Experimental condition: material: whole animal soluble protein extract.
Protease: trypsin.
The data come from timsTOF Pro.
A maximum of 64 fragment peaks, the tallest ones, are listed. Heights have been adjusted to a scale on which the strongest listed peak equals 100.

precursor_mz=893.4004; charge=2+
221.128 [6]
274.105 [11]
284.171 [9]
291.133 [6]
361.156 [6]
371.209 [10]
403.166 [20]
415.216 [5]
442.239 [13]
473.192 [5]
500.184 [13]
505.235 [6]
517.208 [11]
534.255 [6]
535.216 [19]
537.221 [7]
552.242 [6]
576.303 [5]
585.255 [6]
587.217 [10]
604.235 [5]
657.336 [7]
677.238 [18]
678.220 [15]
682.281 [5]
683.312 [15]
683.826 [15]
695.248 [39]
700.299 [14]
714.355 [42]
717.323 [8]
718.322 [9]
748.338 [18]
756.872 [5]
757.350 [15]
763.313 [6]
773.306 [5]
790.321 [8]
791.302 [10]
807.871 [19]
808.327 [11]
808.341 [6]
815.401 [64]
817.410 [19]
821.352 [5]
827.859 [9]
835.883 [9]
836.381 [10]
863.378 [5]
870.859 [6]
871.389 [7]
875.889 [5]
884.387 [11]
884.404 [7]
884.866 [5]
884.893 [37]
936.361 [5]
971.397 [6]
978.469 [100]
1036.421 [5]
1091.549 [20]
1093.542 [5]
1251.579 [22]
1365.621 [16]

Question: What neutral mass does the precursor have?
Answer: A neutral mass of 1784.786 Da follows from (m/z − 1.00728) × 2.

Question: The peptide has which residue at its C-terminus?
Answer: It is lysine (K).

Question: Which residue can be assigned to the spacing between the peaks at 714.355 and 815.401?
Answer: Observed 101.046, residue mass 101.048, matched to threonine (T).

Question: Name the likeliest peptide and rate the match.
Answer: DGTFNC(cam)IYTGNTASHK - almost certain

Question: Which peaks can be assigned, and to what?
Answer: 274.105 b3; 284.171 y2; 371.209 y3; 403.166 b4-18; 442.239 y4; 517.208 b5-18; 535.216 b5; 657.336 y6; 677.238 b6-18; 678.220 b6-17; 683.312 y12(2+); 695.248 b6; 714.355 y7; 748.338 y13-17(2+); 790.321 b7-18; 791.302 b7-17; 808.327 b7; 815.401 y8; 835.883 y15(2+); 836.381 y15(2+) M+1; 884.387 parent-18(2+); 884.893 parent-17(2+); 971.397 b8; 978.469 y9; 1091.549 y10; 1251.579 y11; 1365.621 y12

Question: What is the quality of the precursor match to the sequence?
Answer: The error is +4.2 ppm, given a calculated m/z of 893.3967.

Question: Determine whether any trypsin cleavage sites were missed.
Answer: No missed sites.